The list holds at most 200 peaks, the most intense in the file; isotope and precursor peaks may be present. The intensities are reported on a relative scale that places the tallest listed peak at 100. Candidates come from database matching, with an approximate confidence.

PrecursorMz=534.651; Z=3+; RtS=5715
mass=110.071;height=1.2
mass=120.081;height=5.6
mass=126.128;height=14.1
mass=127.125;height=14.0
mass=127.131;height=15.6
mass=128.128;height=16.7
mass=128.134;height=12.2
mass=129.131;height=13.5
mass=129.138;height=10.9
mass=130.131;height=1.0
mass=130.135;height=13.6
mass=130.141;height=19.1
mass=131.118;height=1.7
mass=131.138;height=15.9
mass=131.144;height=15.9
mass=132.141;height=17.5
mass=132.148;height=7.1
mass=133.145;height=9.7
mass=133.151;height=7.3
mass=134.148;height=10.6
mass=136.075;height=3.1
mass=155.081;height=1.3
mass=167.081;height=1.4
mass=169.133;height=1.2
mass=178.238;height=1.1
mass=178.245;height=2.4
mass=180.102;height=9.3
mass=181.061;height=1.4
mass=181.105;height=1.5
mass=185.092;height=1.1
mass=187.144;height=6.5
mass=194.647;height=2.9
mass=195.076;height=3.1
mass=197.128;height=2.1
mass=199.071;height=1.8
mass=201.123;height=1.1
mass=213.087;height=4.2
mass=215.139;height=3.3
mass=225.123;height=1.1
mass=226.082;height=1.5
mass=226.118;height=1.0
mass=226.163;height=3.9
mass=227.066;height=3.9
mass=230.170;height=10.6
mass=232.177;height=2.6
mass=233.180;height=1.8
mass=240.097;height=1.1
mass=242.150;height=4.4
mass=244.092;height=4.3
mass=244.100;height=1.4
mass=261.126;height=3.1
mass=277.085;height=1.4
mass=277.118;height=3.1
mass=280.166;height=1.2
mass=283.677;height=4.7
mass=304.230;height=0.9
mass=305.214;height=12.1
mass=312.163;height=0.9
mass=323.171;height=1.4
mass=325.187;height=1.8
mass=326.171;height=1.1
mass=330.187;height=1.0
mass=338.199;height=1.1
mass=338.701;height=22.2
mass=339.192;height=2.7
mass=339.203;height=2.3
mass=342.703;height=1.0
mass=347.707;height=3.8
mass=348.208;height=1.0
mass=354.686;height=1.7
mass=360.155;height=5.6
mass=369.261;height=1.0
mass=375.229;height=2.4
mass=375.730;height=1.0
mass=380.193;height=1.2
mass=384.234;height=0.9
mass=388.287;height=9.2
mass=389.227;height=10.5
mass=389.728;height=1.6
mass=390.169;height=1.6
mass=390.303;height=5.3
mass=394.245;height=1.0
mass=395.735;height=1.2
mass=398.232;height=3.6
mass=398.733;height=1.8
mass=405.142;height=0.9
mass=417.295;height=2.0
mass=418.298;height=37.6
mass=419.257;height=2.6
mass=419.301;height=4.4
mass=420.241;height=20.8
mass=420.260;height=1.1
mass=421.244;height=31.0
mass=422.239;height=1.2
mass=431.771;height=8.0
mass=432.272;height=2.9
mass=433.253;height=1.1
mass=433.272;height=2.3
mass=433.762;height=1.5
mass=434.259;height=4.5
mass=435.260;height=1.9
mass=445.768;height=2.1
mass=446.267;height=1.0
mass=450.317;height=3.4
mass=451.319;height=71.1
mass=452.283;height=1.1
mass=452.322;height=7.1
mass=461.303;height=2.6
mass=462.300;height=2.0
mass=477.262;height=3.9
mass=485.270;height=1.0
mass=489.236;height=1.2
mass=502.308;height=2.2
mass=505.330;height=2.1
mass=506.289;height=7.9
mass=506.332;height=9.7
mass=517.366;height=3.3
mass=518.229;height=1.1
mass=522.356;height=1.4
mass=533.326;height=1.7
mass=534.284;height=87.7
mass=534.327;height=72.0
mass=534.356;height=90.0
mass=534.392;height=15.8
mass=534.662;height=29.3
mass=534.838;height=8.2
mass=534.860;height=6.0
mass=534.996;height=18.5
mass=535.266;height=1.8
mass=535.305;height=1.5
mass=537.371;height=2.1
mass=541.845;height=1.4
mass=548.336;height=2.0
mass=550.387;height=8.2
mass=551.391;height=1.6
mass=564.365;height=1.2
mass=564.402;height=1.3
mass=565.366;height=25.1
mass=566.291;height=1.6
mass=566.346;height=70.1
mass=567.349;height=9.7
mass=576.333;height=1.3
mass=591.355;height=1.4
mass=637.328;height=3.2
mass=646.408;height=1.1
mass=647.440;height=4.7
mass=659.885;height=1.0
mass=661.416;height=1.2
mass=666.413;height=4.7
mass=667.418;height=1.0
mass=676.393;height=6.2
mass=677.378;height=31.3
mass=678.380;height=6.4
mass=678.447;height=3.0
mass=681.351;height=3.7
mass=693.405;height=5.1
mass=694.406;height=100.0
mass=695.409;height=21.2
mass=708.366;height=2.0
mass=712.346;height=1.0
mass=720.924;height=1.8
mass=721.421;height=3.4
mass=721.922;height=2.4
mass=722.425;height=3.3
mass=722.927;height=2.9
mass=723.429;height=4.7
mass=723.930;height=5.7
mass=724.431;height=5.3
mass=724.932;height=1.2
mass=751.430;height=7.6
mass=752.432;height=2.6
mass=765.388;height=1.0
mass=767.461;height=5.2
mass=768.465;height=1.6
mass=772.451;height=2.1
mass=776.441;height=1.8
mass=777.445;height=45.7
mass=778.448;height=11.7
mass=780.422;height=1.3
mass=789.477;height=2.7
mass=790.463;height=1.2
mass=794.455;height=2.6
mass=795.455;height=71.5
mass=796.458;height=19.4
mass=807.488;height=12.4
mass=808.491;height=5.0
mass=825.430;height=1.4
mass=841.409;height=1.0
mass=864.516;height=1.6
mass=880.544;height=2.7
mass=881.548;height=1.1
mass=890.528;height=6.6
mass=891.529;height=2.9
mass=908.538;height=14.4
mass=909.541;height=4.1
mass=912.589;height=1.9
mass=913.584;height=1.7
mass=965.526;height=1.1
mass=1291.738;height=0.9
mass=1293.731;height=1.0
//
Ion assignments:
  120.081 immonium F
  126.128 reporter ion
  127.125 reporter ion
  127.131 reporter ion
  128.128 reporter ion
  128.134 reporter ion
  129.131 reporter ion
  129.138 reporter ion
  130.131 reporter ion
  130.135 reporter ion
  130.141 reporter ion
  131.138 reporter ion
  131.144 reporter ion
  132.141 reporter ion
  132.148 reporter ion
  133.145 reporter ion
  133.151 reporter ion
  134.148 reporter ion
  187.144 internal TL-CO
  197.128 internal TL-H2O
  215.139 internal TL
  226.163 y1^2
  242.150 internal LQ
  244.092 internal QD
  277.118 internal FE
  283.677 y2^2
  305.214 tag ion
  338.701 y3-H2O^2
  339.192 y3-NH3^2
  339.203 y3-H2O^2 M+1
  347.707 y3^2
  348.208 y3^2 M+1
  390.303 a1
  395.735 y4-NH3^2
  418.298 b1
  419.301 b1 M+1
  445.768 y5-H2O^2
  446.267 y5-H2O^2 M+1
  451.319 y1
  452.322 y1 M+1
  537.371 a2
  548.336 y2-H2O
  565.366 b2
  566.346 y2
  567.349 y2 M+1
  666.413 a3
  667.418 a3 M+1
  676.393 b3-H2O
  677.378 y3-NH3
  678.380 y3-NH3 M+1
  694.406 b3
  695.409 b3 M+1
  767.461 a4
  768.465 a4 M+1
  777.445 b4-H2O
  778.448 b4-H2O M+1
  789.477 y4-H2O
  790.463 y4-NH3
  795.455 b4
  796.458 b4 M+1
  807.488 y4
  808.491 y4 M+1
  880.544 a5
  881.548 a5 M+1
  890.528 b5-H2O
  891.529 b5-H2O M+1
  908.538 b5
  909.541 b5 M+1
Possible sequences:
- (tmtpro)-IFETLQDK(tmtpro) (99%)
Formula: C61[13C]14H122N12[15N]4O21 | Calculated monoisotopic mass: 1600.9322 Da | Backbone bonds with an ion: 7 of 7 | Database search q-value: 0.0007 | Species: Homo sapiens | Precursor neutral mass: 1600.931 Da | Stretches of unproven order: none

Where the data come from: The biological source of the sample is Homo sapiens. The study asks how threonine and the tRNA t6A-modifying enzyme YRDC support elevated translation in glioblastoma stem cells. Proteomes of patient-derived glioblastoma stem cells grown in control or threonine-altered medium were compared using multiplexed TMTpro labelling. Sample details: strain: GSC456; material: glioblastoma stem cells; health: glioblastoma; fraction: 04. enzyme=trypsin. Fragmentation: HCD; instrument: Orbitrap Fusion Lumos.